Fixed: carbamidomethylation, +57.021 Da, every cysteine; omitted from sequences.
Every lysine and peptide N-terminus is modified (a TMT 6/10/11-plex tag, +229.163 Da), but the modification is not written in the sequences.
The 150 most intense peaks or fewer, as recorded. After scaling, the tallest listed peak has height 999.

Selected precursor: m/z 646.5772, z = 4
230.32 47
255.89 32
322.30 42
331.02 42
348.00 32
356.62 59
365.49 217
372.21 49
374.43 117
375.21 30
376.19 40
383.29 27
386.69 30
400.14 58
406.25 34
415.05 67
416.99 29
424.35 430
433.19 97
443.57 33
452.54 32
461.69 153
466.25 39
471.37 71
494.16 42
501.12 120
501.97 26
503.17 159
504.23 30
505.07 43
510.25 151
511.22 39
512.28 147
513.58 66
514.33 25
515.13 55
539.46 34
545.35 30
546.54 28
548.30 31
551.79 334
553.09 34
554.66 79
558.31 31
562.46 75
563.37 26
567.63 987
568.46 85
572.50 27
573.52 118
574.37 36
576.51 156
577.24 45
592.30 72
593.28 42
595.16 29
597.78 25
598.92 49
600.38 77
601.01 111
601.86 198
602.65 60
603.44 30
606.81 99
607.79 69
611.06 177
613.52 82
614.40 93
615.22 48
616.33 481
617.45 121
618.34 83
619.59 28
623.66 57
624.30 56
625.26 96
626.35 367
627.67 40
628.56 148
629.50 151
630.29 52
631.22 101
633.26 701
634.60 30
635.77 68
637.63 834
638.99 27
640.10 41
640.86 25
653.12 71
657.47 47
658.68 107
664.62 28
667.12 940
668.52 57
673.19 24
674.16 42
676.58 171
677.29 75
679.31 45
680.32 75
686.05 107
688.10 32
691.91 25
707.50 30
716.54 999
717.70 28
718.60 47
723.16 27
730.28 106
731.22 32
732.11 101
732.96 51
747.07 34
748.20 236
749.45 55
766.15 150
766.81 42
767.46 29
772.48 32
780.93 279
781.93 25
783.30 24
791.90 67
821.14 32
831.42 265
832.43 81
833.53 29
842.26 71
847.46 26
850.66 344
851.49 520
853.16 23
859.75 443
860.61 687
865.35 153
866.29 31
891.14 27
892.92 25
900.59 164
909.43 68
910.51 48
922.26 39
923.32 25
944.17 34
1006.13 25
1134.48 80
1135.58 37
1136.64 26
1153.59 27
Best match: SSTSSSVGTEVTETPAHSVPHTR - near certain
Modifications: only the fixed ones; Elemental formula: C104[13C]4H176N31[15N]O41; Error: +0.8 ppm; Share of listed intensity explained: 28%; Bonds covered: 8 of 22; Protein match: Neuron navigator 1 (Nav1, Q8CH77); Protein positions: 1268-1290; Organism: Mus musculus; Residues the ladder does not order: S1-S6, G8-T9, T14-V19, P20-R23
Interpreted peaks:
* 510.25 = y4
* 551.79 = y10++
* 616.33 = y11++
* 667.12 = y12++
* 716.54 = y13++
* 780.93 = y14++
* 859.75 = y16++
* 606.81 = y17+++
* 865.35 = b7
* 626.35 = b11++
* 900.59 = y17-H2O++
* 831.42 = y15++ or b15-H2O++
* 1134.48 = b10-H2O or y22++
* 511.22 = y4 M+1
* 866.29 = b7 M+1

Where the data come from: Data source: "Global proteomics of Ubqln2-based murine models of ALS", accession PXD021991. The study covers Homo sapiens and Mus musculus. Urea lysis, reduction/alkylation, methanol-chloroform precipitation, LysC/trypsin digestion, TMT10-plex labelling, basic-pH reversed-phase fractionation (12 fractions), nanoLC C18 with SPS-MS3 on an Orbitrap Fusion. Sample details: material: hippocampus; tmt channels: Ubqln2 knockout and wild type littermates mixed; method: TMT10-plex SPS-MS3, Orbitrap Fusion; fraction: 6. Digestion: trypsin. Precursor fragmentation: CID. Fragment masses are of low resolution, good to about 0.5 m/z.